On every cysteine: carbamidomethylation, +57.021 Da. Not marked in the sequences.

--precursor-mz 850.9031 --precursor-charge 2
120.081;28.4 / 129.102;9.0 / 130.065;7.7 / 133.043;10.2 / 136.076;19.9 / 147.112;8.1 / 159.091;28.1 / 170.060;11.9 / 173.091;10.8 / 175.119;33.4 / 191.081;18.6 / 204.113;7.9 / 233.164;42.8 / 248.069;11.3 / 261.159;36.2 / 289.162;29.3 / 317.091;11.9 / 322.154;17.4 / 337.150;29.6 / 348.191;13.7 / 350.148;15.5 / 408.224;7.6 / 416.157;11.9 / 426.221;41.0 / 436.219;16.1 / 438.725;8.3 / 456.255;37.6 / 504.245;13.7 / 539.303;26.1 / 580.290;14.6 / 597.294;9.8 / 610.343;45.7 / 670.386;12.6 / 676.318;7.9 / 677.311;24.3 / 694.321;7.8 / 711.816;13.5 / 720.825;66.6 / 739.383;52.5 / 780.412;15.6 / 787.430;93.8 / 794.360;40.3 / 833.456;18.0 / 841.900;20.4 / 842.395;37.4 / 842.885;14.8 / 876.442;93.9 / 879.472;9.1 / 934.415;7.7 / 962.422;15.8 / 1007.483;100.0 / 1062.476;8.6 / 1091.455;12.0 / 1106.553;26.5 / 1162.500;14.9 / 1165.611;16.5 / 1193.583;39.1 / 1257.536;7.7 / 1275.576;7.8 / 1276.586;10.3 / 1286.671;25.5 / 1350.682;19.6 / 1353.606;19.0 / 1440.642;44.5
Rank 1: IFSCSVMHEALHNR
Estimated probability: 99%
Chemical formula: C72H113N23O21S2
Precursor error: -0.4 ppm
Share of listed intensity explained: 65%
Protein's organism: Homo sapiens
Neutral mass: 1699.792 Da
Residues the ladder does not order: none
Identified fragments:
120.081;28.4 <immonium F> / 129.102;9.0 <?> / 130.065;7.7 <?> / 133.043;10.2 <immonium C(cam)> / 136.076;19.9 <?> / 147.112;8.1 <?> / 159.091;28.1 <?> / 170.060;11.9 <?> / 173.091;10.8 <?> / 175.119;33.4 <y1> / 191.081;18.6 <?> / 204.113;7.9 <?> / 233.164;42.8 <a2> / 248.069;11.3 <int. SC> / 261.159;36.2 <b2> / 289.162;29.3 <y2> / 317.091;11.9 <?> / 322.154;17.4 <?> / 337.150;29.6 <?> / 348.191;13.7 <b3> / 350.148;15.5 <?> / 408.224;7.6 <?> / 416.157;11.9 <?> / 426.221;41.0 <y3> / 436.219;16.1 <?> / 438.725;8.3 <y7++> / 456.255;37.6 <?> / 504.245;13.7 <y8++> / 539.303;26.1 <y4> / 580.290;14.6 <?> / 597.294;9.8 <y10++> / 610.343;45.7 <y5> / 670.386;12.6 <?> / 676.318;7.9 <b6-H2O> / 677.311;24.3 <y11++> / 694.321;7.8 <b6> / 711.816;13.5 <y12-H2O++> / 720.825;66.6 <y12++> / 739.383;52.5 <y6> / 780.412;15.6 <?> / 787.430;93.8 <?> / 794.360;40.3 <y13++> / 833.456;18.0 <?> / 841.900;20.4 <precursor-H2O++> / 842.395;37.4 <precursor-NH3++> / 842.885;14.8 <?> / 876.442;93.9 <y7> / 879.472;9.1 <?> / 934.415;7.7 <?> / 962.422;15.8 <b8> / 1007.483;100.0 <y8> / 1062.476;8.6 <?> / 1091.455;12.0 <b9> / 1106.553;26.5 <y9> / 1162.500;14.9 <b10> / 1165.611;16.5 <?> / 1193.583;39.1 <y10> / 1257.536;7.7 <?> / 1275.576;7.8 <b11> / 1276.586;10.3 <b11 13C> / 1286.671;25.5 <?> / 1350.682;19.6 <?> / 1353.606;19.0 <y11> / 1440.642;44.5 <y12>

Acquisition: Material from Homo sapiens was analysed. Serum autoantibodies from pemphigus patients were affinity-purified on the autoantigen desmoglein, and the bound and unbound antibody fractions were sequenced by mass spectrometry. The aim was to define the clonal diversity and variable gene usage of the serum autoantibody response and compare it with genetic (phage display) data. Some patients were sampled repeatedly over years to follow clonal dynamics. The sample: material: serum antibodies; extract: desmoglein affinity column unbound fraction; method: LC-MS/MS, Q Exactive Plus. The fragmentation method was HCD.